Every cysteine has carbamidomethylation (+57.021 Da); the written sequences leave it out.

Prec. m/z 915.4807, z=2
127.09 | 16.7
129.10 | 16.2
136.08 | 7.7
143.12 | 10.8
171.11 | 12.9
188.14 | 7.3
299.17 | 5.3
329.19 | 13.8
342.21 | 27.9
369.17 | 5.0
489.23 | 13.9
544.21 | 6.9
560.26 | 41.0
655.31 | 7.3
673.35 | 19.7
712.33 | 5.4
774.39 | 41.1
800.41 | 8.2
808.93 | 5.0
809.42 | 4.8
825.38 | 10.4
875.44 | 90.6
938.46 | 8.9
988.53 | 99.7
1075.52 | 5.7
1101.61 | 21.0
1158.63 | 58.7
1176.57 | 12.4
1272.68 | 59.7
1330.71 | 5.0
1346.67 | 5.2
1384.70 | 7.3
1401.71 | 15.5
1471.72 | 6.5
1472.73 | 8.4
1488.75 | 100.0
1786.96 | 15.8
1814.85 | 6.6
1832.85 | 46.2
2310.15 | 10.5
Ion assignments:
143.12,a2
171.11,b2
329.19,y3
342.21,b3
489.23,y4
560.26,y5
655.31,b6-NH3
673.35,y6
712.33,b7-NH3
774.39,y7
875.44,y8
988.53,y9
1101.61,y10
1158.63,y11
1272.68,y12
1384.70,y13-NH3
1401.71,y13
1471.72,y14-NH3
1472.73,y14-NH3 iso1
1488.75,y14
Putative peptide: AVK(+43.01)SENGLLTTIACGPR
Confidence in the match: probable
Modifications: carbamylation on K3
Elemental formula: C76H132N24O26S
Measured neutral mass: 1828.947 Da
Order not shown by the fragments: A1-V2, G15-R17

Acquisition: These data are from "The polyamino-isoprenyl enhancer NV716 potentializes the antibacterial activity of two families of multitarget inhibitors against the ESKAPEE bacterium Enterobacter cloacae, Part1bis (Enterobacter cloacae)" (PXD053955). The sample was sourced from Enterobacter cloacae. The sample: strain: ATCC 23355; material: cell lysate; extract: streptavidin enrichment of click-labelled proteins. Proteins were digested with trypsin. The peptides were measured on Q Exactive Plus. Multiply charged fragments may be listed at their singly charged m/z, since the data were charge-deconvoluted.